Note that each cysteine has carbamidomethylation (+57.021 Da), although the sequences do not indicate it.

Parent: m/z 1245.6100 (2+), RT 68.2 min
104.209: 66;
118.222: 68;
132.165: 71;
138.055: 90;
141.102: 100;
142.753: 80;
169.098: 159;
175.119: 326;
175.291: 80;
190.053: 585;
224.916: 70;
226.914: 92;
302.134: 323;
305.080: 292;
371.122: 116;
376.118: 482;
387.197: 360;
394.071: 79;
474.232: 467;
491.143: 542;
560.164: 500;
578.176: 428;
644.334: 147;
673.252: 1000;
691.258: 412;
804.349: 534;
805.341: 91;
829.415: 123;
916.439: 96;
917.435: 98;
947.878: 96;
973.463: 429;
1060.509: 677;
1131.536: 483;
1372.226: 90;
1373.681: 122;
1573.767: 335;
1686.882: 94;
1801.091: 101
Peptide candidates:
  [+42.0106]-M[+15.9949]DADSLLLSLELASGSGQGLSPDR (99%)
Mods: acetylation on the N-terminus and oxidation on M1 | Mass error: +4.0 ppm | Matched intensity: 83% | Bonds covered: 18 of 23 | Protein match: Radial spoke head protein 9 homolog (RSPH9, Q9H1X1) | Residues: 1-24 | Measured neutral mass: 2489.205 Da | Stretches of unproven order: S9-L10, E11-L12, G17-Q18, G19-L20, P22-D23
Peak labels: 175.119 is y1 | 190.053 is b1 | 305.080 is b2 | 376.118 is b3 | 387.197 is y3 | 474.232 is y4 | 491.143 is b4 | 560.164 is b5-H2O | 578.176 is b5 | 644.334 is y6 | 673.252 is b6-H2O | 691.258 is b6 | 804.349 is b7 | 829.415 is y8 | 916.439 is y9 | 917.435 is b8 | 973.463 is y10 | 1060.509 is y11 | 1131.536 is y12 | 1373.681 is y14 | 1573.767 is y16 | 1686.882 is y17

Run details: The analysed material came from Homo sapiens. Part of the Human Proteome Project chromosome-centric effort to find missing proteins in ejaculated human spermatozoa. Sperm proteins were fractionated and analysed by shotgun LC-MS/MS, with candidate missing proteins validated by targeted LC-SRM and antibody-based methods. Recorded for this sample: material: ejaculated spermatozoa. Peptides were generated by digestion with trypsin. Precursor fragmentation: HCD.